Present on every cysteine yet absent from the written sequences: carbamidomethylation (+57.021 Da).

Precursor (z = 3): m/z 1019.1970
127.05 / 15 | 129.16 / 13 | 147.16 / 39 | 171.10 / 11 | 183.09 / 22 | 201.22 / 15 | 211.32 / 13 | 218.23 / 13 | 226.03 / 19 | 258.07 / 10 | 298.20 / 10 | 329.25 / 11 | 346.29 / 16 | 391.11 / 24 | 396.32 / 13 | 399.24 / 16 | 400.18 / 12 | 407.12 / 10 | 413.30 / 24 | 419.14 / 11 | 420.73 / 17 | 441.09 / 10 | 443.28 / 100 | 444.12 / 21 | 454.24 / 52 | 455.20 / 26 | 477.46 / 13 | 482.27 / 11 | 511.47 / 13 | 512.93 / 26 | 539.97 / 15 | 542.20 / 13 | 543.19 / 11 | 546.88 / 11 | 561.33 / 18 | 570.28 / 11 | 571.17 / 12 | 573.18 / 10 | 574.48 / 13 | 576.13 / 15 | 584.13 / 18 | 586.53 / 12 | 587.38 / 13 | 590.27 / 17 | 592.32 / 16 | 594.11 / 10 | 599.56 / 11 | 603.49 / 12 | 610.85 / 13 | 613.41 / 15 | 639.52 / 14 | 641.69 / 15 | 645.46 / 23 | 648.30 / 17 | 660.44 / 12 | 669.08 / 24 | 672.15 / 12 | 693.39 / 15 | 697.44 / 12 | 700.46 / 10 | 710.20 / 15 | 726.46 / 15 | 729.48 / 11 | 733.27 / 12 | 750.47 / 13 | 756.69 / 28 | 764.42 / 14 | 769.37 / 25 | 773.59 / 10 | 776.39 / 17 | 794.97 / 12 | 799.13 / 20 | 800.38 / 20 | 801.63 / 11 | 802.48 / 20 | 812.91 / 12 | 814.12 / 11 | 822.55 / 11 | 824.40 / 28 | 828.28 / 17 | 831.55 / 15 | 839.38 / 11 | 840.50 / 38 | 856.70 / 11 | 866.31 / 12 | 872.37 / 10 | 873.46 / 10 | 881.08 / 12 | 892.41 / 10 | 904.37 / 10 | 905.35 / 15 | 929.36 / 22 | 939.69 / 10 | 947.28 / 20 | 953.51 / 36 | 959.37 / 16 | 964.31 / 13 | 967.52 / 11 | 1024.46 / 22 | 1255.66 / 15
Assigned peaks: 147.16 is y1 +K, 218.23 is y2 +A, 346.29 is y3 +Q, 443.28 is y4 +P, 542.20 is y5 +V, 929.36 is y8 +EEE, 773.59 is y14(2+), 881.08 is y16(2+) +SQ, 769.37 is b7, 840.50 is b8 +A, 420.73 is b8(2+), 953.51 is b9 +I, 477.46 is b9(2+), 129.16 is a1 or y1-H2O, 329.25 is a3 or y3-NH3, 570.28 is b11(2+) or y10(2+), 444.12 is y4 M+1
Leading candidate: RLSVQGQAISVVGSQSTMSPLEEEVPQAK
Est. probability: 99%
Competing matches: none
Chemical formula: C129H219N37O46S
Precursor neutral mass: 3054.569 Da
Order taken from the database: R1-Q7, S10-G13, S14-Q15, S16-L21

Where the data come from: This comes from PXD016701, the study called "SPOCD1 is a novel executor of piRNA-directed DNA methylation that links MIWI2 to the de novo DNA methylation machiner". The sample was sourced from Mus musculus. Sample conditions: material: foetal testis; time: embryonic day 16.5; genotype: wild type; treatment: benzonase; extract: anti-HA immunoprecipitation. Digestion: trypsin. Peptides were fragmented with HCD and the spectra were recorded on Orbitrap Fusion Lumos. Fragments were measured at unit resolution, so match them within 0.5 m/z.